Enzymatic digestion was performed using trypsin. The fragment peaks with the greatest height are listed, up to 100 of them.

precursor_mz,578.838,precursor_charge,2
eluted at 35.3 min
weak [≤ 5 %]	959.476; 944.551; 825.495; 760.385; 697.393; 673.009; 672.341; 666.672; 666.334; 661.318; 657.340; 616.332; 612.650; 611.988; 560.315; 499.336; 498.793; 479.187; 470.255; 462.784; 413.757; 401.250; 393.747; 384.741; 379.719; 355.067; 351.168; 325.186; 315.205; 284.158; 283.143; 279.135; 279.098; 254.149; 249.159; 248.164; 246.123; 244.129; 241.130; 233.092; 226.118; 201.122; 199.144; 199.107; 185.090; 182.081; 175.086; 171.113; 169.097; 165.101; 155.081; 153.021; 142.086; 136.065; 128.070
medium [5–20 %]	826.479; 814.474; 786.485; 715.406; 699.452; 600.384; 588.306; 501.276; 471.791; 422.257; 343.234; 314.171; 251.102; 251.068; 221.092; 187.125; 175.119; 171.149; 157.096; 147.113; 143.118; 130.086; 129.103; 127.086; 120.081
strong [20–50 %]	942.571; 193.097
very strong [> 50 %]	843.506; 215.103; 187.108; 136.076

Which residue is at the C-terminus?
That is lysine (K).

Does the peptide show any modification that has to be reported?
None to report.

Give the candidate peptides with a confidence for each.
DVVGSVTRPVK - near certain

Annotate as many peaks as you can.
187.108 is a2; 843.506 is y8; 215.103 is b2; 942.571 is y9; 786.485 is y7; 471.791 is y9++; 600.384 is y5; 129.103 is y1-H2O; 147.113 is y1; 699.452 is y6; 171.149 is internal VV-CO; 422.257 is y8++; 130.086 is y1-NH3; 157.096 is internal VG; 826.479 is y8-NH3; 343.234 is y3; 314.171 is b3; 244.129 is internal VGS; 393.747 is y7++; 226.118 is internal VGS-H2O; 462.784 is y9-H2O++; 199.144 is internal VV; 825.495 is y8-H2O; 499.336 is y4; 384.741 is y7-H2O++; 201.122 is internal VT

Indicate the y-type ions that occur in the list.
y1, y3, y4, y5, y6, y7, y8 and y9.

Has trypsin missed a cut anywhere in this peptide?
There are none.

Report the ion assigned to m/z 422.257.
m/z 422.257 is labelled y8++, which refers to the last 8 residues (GSVTRPVK), charge 2+.